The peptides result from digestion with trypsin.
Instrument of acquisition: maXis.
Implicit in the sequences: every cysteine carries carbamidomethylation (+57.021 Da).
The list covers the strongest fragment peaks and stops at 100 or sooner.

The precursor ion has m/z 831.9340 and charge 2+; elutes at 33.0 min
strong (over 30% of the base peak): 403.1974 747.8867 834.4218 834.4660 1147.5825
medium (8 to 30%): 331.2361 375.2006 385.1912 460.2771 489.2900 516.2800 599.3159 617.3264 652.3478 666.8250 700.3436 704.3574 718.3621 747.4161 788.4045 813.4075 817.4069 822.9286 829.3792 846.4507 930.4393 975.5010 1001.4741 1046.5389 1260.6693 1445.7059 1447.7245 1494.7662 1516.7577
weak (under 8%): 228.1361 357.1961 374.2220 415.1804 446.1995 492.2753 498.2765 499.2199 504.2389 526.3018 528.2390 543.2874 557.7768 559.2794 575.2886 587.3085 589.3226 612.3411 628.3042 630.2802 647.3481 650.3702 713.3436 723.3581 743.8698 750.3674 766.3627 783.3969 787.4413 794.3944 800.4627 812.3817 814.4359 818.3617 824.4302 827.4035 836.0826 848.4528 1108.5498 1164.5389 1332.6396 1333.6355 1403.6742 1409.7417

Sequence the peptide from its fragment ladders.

Taking the precursor at m/z 831.9340 with its charge of 2+, we get a neutral mass of 1661.853 Da.

y ions, from the C-terminus, starting at water plus a proton (19.018):
y ion 331.2361: +312.2183 = a gap consistent with R + R
y ion 460.2771: +129.0410 = E
y ion 589.3226: +129.0455 = E
y ion 718.3621: +129.0395 = E
y ion 846.4507: +128.0886 = K
y ion 975.5010: +129.0503 = E
y ion 1046.5389: +71.0379 = A
y ion 1147.5825: +101.0436 = T
y ion 1260.6693: +113.0868 = L/I
y ion 1494.7662: +234.0969 = a gap consistent with A + Y, or F + S, or H + P
Last y -> MH+ (whole peptide): 168.09 = a gap consistent with A + P

b series from the N-terminal end, starting value H+ (1.007):
b ion 403.1974: +402.1901 = residues not identified by this step
b ion 516.2800: +113.0826 = L/I
b ion 617.3264: +101.0464 = T
b ion 817.4069: +200.0805 = a gap consistent with A + E
b ion 1332.6396: +515.2327 = residues not identified by this step
b ion 1445.7059: +113.0663 = L/I
b ion 1516.7577: +71.0518 = A
Beyond the last b ion, up to the whole peptide (MH+, less water): 128.09 = K

From these steps alone: [168.09][234.0969]LTAEKEEELAK. L = Leu or Ile.

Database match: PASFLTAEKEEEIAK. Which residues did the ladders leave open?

168.09: PA, 168.090 by calculation
234.0969: SF, 234.100 by calculation
Its calculated mass is 1661.851 Da, and the precursor gives 1661.853.

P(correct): 99%
Fragment assignments: a3 at 228.14, y3 at 331.24, a4 at 375.20, b4-H2O at 385.19, b4 at 403.20, y4 at 460.28, b5-H2O at 498.28, b5 at 516.28, y5 at 589.32, b6-H2O at 599.32, b6 at 617.33, b12++ at 666.83, y6-H2O at 700.34, y6 at 718.36, b13++ at 723.36, y13++ at 747.89, b14-NH3++ at 750.37, y14++ at 783.40, b8 at 817.41, precursor-H2O++ at 822.93, y7 at 846.45, y8 at 975.50, y9 at 1046.54, y10 at 1147.58, y11 at 1260.67, b12 at 1332.64, b12 M+1 at 1333.64, b13 at 1445.71, y13 at 1494.77, b14 at 1516.76